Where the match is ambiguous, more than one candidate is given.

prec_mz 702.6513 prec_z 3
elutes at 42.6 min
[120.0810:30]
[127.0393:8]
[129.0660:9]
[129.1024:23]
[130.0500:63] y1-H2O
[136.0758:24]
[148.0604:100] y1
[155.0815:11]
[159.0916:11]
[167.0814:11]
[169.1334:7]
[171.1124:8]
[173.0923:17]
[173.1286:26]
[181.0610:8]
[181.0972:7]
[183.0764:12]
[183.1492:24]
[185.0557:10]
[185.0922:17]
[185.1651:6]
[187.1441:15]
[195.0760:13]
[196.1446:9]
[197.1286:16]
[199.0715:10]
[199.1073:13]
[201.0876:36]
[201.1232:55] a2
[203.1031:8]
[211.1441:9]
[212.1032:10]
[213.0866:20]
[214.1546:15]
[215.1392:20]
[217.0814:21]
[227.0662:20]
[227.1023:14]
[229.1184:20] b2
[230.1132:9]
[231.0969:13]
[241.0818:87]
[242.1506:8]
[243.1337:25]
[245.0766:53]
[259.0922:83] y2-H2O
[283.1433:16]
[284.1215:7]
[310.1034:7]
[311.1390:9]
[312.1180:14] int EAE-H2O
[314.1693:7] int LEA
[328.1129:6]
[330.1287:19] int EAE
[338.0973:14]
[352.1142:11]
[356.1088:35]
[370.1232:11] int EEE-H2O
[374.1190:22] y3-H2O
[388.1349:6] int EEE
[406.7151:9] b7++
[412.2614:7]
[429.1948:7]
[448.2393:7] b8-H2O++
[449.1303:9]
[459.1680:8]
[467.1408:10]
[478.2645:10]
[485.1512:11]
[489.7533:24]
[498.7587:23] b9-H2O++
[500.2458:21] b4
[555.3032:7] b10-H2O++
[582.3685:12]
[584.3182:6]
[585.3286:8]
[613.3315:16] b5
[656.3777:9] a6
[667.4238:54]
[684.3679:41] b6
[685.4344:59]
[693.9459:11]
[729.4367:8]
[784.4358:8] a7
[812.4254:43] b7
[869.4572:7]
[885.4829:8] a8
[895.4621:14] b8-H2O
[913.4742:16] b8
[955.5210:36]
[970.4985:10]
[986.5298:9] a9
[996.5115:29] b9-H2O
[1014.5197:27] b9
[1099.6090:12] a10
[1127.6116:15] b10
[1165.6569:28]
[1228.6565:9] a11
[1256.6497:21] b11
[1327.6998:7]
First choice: DLDRIAQTTLEAEEEDEE (almost certain)
Chemical formula: C85H136N22O40
Precursor error: +1.7 ppm
Intensity explained: 39%
Backbone bonds with an ion: 10 of 17
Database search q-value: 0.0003

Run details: Live conidia washed in ammonium bicarbonate, shaved with trypsin for 5 min, filtered and dried; secreted proteins purified by C4 SPE and digested. Nano-RSLC C18 reversed-phase, Q Exactive Plus/HF, positive mode, Top10 DDA with HCD. Enzyme used for proteolysis: trypsin.